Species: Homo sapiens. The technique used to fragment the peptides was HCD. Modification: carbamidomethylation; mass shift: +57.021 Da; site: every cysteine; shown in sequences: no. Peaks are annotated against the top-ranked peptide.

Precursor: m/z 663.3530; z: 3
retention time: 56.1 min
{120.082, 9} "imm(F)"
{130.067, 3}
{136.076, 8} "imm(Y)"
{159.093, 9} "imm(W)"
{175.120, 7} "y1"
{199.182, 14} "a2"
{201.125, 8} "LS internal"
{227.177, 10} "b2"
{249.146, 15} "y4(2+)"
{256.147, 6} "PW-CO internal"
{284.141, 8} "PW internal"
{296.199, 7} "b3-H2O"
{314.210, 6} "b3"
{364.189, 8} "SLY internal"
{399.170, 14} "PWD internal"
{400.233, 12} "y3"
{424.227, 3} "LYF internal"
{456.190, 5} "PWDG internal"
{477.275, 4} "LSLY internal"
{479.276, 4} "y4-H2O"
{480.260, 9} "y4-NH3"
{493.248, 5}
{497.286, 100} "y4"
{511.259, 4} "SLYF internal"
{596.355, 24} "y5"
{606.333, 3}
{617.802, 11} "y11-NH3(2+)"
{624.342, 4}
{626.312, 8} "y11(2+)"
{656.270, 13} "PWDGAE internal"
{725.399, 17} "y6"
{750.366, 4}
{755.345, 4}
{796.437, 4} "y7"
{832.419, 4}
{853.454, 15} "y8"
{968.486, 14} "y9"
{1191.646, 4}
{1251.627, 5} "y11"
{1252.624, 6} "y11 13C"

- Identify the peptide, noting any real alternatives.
  ILSLYFPWDGAEVPPQR, very high, 99%

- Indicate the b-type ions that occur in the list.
  b2 and b3.

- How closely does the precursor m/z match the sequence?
  Theory gives m/z 663.3474; the error is then +8.5 ppm.

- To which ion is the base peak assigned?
  m/z 497.286 is assigned as y4, that is, the last 4 residues (PPQR), charge 1+.